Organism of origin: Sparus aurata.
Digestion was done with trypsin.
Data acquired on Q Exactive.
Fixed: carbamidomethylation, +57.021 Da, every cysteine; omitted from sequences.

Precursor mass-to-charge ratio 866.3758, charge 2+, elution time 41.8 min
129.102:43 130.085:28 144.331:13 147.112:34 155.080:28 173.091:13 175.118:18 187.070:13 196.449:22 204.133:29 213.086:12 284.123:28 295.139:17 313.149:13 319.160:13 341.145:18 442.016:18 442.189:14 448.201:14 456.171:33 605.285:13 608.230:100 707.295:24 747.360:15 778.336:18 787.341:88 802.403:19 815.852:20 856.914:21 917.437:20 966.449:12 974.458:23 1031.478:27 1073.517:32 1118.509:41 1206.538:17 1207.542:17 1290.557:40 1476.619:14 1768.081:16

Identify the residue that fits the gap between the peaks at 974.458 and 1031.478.
That is a gap of 57.020, so it matches glycine (G) (residue mass 57.021).

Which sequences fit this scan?
TGPGEGDSGGPLVCEDGK (confidence 0.99)

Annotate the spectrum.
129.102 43 y1-H2O
130.085 28 y1-NH3
144.331 13 n/a
147.112 34 y1
155.080 28 GP internal
173.091 13 n/a
175.118 18 n/a
187.070 13 GE internal
196.449 22 n/a
204.133 29 y2
213.086 12 n/a
284.123 28 PGE internal
295.139 17 b4-H2O
313.149 13 b4
319.160 13 y3
341.145 18 GPGE internal
442.016 18 n/a
442.189 14 b5
448.201 14 y4
456.171 33 PGEGD internal
605.285 13 n/a
608.230 100 y5
707.295 24 y6
747.360 15 n/a
778.336 18 y16-H2O 2+
787.341 88 y16 2+
802.403 19 n/a
815.852 20 y17 2+
856.914 21 n/a
917.437 20 y8
966.449 12 n/a
974.458 23 y9
1031.478 27 y10
1073.517 32 n/a
1118.509 41 y11
1206.538 17 n/a
1207.542 17 n/a
1290.557 40 y13
1476.619 14 y15
1768.081 16 n/a

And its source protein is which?
trypsin (si:ch211-212d10.1, A0A671UD69), residues 190 to 207.

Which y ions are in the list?
y1, y2, y3, y4, y5, y6, y8, y9, y10, y11, y13, y15, y16 and y17.

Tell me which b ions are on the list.
b4 and b5.

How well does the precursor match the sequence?
Compared with the calculated m/z (866.3781), the error amounts to -2.7 ppm.